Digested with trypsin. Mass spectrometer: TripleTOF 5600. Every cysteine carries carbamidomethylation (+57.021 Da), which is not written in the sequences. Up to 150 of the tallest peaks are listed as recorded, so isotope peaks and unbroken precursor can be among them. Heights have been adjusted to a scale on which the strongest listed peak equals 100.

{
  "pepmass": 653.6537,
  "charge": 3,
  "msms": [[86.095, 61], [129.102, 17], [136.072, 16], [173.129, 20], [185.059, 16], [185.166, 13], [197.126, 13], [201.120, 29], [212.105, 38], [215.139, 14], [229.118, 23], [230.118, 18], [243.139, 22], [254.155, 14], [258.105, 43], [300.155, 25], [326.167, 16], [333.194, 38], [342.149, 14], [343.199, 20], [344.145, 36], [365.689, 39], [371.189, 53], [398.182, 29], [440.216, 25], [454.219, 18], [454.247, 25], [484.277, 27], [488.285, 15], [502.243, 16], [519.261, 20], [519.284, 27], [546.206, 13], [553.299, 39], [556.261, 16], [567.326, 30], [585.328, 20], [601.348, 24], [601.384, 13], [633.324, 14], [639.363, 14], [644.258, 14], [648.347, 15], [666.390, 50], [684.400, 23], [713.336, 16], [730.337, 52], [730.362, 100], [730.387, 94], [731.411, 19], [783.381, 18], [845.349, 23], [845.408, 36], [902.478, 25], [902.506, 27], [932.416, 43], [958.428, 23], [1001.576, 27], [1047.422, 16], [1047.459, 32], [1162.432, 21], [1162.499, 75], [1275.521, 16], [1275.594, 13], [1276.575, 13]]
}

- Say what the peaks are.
  333.194: y2+, 519.261: y3+, 633.324: y4+, 730.362: y5+, 365.689: y5++, 845.408: y6+, 932.416: y7+, 1047.459: y8+, 1162.499: y9+, 1275.594: y10+, 258.105: b3+, 371.189: b4+, 484.277: b5+, 585.328: b6+, 684.400: b7+, 129.102: y1-H2O+, 502.243: y3-NH3+, 713.336: y5-NH3+, 567.326: b6-H2O+, 666.390: b7-H2O+, 230.118: a3+, 343.199: a4+, 212.105: internal PN, 215.139: internal IT, 229.118: internal LD, 300.155: internal GEI, 344.145: internal LDD, 398.182: internal PNW, 86.095: immonium L/I

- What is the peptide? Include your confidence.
  AGEIITVLDDSDPNWWK (99%)

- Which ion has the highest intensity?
  m/z 730.362 is due to y5+, that is, the last 5 residues (PNWWK), charge 1+.

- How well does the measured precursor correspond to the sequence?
  Calculated m/z: 653.6547; error: -1.5 ppm.

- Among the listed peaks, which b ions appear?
  b3, b4, b5, b6 and b7.

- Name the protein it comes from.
  Signal transducing adapter molecule 1 (STAM, Q92783), residues 233 to 249.